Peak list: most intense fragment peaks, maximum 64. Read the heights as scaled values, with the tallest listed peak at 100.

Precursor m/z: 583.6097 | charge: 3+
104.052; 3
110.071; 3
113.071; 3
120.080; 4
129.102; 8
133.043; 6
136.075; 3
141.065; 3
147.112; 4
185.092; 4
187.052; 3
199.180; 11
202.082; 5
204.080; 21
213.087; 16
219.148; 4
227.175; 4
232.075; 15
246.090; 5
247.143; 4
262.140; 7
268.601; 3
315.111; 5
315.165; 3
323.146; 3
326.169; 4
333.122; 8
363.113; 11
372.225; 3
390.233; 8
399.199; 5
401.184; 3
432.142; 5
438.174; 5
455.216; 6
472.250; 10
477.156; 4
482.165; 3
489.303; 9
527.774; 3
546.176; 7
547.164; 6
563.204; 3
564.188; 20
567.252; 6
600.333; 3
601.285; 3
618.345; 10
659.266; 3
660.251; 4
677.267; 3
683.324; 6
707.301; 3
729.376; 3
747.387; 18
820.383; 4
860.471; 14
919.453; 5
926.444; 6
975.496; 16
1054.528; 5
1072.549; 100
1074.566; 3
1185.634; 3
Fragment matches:
* 104.052 = Imm-M
* 129.102 = y1-H2O
* 133.043 = a1
* 147.112 = y1
* 185.092 = internal PD-CO
* 202.082 = internal NS
* 204.080 = a2
* 213.087 = internal PD
* 232.075 = b2
* 246.090 = internal MN
* 262.140 = y2
* 315.111 = internal MNS-H2O
* 315.165 = internal NSL
* 326.169 = internal LPD
* 333.122 = internal MNS
* 363.113 = b3
* 372.225 = y3-H2O
* 390.233 = y3
* 455.216 = internal PDIE
* 477.156 = b4
* 489.303 = y4
* 527.774 = y9-H2O^2+
* 546.176 = b5-H2O
* 547.164 = b5-NH3
* 564.188 = b5
* 600.333 = y5-H2O
* 618.345 = y5
* 659.266 = b6-H2O
* 660.251 = b6-NH3
* 677.267 = b6
* 683.324 = internal PDIEEV
* 729.376 = y6-H2O
* 747.387 = y6
* 860.471 = y7
* 975.496 = y8
* 1072.549 = y9
* 1185.634 = y10
Match: C(cam)AMNSLPDIEEVKDK [0.99]
PTMs: carbamidomethylation on C1
Precursor error: -2.7 ppm
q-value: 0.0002
Measured neutral mass: 1747.807 Da
Order taken from the database: C1-A2

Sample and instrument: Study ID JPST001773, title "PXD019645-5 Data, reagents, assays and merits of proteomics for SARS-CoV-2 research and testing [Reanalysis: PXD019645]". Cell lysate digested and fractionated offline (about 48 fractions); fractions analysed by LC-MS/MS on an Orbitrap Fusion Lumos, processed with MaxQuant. Protease used: trypsin. For these measurements the instrument was Orbitrap Fusion Lumos.